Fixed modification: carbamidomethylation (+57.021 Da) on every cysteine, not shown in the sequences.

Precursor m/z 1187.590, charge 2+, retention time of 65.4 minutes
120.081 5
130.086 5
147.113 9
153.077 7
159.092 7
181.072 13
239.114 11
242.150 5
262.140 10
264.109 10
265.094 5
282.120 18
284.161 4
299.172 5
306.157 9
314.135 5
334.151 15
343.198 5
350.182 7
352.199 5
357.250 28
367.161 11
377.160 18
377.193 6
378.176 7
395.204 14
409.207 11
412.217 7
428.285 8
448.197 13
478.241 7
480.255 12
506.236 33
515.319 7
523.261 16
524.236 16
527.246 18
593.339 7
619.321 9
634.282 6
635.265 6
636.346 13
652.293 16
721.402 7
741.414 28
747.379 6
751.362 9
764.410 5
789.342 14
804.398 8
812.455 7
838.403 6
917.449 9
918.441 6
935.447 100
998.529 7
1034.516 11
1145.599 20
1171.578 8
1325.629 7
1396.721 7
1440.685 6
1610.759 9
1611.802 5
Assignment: [Carbamyl]-HTLQLQGLDSGFVPSVQDFDK
Probability correct: 99%
Other candidates: none
Formula: C105H160N28O35; Theoretical neutral mass: 2373.1601 Da; Share of listed intensity explained: 58%; Protein: Oxysterol-binding protein-related protein 9 (OSBPL9, Q96SU4); Protein positions: 101-121; Organism: Homo sapiens
Fragment matches:
F immonium 120.081
y1-NH3 130.086
y1 147.113
a1 153.077
b1 181.072
internal-LQ 242.150
y2 262.140
b2-H2O 264.109
b2 282.120
internal-VPS 284.161
internal-LQG 299.172
internal-TLQ 343.198
b3-H2O 377.193
b3 395.204
y3 409.207
internal-PSVQ 412.217
b4-NH3 506.236
b4 523.261
y4 524.236
internal-PSVQD 527.246
b5-NH3 619.321
y5-H2O 634.282
y5-NH3 635.265
b5 636.346
y5 652.293
b6-NH3 747.379
y6 751.362
b6 764.410
b7-NH3 804.398
y8 935.447
y9 1034.516
y12 1325.629
y15 1610.759

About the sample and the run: The biological material was derived from Homo sapiens. Sample conditions: clinical group: histologically normal; time: adult; material: monocytes; extract: basic reversed-phase peptide fractionation; method: basic reversed-phase fractionation, LTQ Orbitrap Elite; fraction: 24. Peptides were produced with trypsin as the protease. The experiment used HCD for fragmentation.